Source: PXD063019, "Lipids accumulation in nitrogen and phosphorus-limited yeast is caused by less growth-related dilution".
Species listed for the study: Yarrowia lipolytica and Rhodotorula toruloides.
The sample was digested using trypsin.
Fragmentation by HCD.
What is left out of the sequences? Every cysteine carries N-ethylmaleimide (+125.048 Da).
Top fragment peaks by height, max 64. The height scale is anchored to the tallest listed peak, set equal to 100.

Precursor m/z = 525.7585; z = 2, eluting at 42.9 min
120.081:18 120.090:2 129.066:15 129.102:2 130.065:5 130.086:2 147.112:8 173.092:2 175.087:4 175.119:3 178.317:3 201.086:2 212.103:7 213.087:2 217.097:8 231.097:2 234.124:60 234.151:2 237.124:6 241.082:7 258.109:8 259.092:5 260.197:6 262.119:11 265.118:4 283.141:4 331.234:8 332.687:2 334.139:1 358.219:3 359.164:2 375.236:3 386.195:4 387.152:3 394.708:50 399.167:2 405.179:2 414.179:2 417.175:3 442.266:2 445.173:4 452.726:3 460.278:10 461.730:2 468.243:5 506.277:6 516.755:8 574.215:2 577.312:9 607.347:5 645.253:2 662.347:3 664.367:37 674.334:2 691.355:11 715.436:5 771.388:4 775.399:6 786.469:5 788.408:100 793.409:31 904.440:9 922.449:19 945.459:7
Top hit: GAEEGFEALK 99%
Chemical formula: C46H71N11O17 | Monoisotopic mass: 1049.5029 Da | Error: -0.5 ppm | Precursor neutral mass: 1049.502 Da
Assignments:
ion	m/z
imm. F	120.081
b_2	129.066
y_1-18	129.102
y_1-17	130.086
y_1	147.112
b_3	258.109
y_2	260.197
y_3	331.234
y_6^2+	332.687
int(EGF)	334.139
b_4	387.152
int(GFEA)	405.179
y_4-18	442.266
y_8-18^2+	452.726
y_4	460.278
y_8^2+	461.730
parent-18^2+	516.755
y_5	607.347
y_6	664.367
y_7-18	775.399
y_7	793.409
y_8-18	904.440
y_8	922.449